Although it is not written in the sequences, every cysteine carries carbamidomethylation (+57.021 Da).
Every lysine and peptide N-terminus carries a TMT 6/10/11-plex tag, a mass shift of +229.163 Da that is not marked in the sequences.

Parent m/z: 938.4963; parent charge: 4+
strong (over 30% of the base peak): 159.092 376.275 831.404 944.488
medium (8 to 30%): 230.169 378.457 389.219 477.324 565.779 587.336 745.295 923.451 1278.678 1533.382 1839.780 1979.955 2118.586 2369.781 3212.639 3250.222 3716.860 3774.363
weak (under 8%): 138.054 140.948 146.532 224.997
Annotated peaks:
376.275 → y1+ +K
477.324 → y2+ +T
587.336 → b4+
831.404 → b6+ +ED
944.488 → b7+ +L
1278.678 → b20++
159.092 → W immonium
230.169 → cleaved tag
Candidate sequences:
1. NAATEDLWESLENASGKPIAAVM[+15.9949]NTWTK (confidence 0.60)
Neutral mass: 3749.956 Da

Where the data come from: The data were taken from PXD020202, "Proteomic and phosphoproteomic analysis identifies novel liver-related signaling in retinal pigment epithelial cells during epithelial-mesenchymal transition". Biological source: Homo sapiens. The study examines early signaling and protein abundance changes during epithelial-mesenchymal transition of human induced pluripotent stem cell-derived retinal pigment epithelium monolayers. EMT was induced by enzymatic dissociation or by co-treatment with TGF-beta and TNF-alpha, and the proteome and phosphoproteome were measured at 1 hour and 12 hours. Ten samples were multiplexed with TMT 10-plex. Experimental condition: strain: hiPSC-derived retinal pigment epithelium (from IMR-90 fibroblast iPSCs); material: cells. Enzyme used for proteolysis: trypsin. The mass spectrometer was Q Exactive. Fragment m/z values are singly charged equivalents where a charge could be assigned, and as recorded otherwise.